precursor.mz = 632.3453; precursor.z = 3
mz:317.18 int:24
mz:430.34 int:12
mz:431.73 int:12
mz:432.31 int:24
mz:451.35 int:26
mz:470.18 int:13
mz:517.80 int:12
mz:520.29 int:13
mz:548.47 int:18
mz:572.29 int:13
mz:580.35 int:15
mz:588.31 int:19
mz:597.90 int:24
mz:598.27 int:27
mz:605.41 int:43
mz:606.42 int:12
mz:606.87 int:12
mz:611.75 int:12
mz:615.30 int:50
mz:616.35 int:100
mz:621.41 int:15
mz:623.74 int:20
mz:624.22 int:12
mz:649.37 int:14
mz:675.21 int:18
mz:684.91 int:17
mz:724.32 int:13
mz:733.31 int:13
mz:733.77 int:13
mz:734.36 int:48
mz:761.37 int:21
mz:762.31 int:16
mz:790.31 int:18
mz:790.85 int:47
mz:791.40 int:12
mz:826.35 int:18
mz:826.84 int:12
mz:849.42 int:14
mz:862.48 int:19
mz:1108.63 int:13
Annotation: y12-18^2+ (615.30), y3 (317.18), b4 (761.37), b5 (862.48), b12^2+ (790.31), y7 or b11^2+ (733.31), b11-18^2+ (724.32), y12^2+ (624.22), y4 (430.34)
Top candidate: (+304.21)-LTEITGQDGM(+15.99)VLAAR, probability 0.90
Mods: a TMTpro tag on the N-terminus and oxidation on M10 | Calculated monoisotopic mass: 1894.0155 Da | Mass error: -0.7 ppm | Intensity explained: 21% | Bond coverage: 5 of 14 | Protein's organism: Streptomyces formicae | Neutral mass: 1894.014 Da | Order not shown by the fragments: L1-E3, G6-V11, A13-R15

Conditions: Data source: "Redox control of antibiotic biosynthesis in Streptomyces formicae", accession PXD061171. The sample was taken from Streptomyces formicae. Recorded for this sample: material: whole-cell biomass; medium: SFM agar; time: 5 days growth. Proteins were cut into peptides with trypsin. The fragmentation method was CID, and the measurements were made on Orbitrap Eclipse. Fragment masses are of low resolution, good to about 0.5 m/z.